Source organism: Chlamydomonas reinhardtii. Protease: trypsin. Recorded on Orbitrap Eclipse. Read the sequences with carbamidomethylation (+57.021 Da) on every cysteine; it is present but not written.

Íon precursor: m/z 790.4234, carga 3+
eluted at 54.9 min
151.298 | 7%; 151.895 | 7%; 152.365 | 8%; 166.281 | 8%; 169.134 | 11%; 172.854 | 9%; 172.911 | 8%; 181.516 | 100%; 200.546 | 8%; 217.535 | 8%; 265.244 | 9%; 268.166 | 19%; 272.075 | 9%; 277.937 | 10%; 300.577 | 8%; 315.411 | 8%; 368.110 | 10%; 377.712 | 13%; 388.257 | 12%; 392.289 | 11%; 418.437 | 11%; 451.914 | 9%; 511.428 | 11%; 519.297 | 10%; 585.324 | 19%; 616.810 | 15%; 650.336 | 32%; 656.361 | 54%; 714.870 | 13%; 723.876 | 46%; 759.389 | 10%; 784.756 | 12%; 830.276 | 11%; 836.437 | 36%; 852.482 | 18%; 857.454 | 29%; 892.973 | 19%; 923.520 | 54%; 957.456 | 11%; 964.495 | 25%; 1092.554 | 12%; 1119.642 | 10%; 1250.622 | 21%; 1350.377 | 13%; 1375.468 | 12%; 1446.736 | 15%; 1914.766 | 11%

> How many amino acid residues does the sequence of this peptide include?
22 residues long.

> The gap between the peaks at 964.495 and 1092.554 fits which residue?
They sit 128.059 apart, and that matches glutamine (Q) (residue mass 128.059).

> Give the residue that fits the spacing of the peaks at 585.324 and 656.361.
Gap of 71.037 observed, consistent with residue mass 71.037 for alanine (A).

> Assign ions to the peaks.
int(VAP) at 268.17; y3 at 388.26; y4 at 519.30; b5 at 585.32; y11-H2O++ at 616.81; y5 at 650.34; b6 at 656.36; y13-H2O++ at 714.87; y13++ at 723.88; y14++ at 759.39; precursor-NH3+++ at 784.76; y7 at 836.44; b8 at 852.48; y16++ at 857.45; y17++ at 892.97; b9 at 923.52; y8 at 964.50; y9 at 1092.55; b11 at 1119.64; y11 at 1250.62; y13 at 1446.74

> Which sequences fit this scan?
1) DKELVAPVAPVGTQQSVMMQIK [high]

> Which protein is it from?
Calponin-homology (CH) domain-containing protein (CHLRE_17g704300v5, A0A2K3CP55), residues 868 to 889.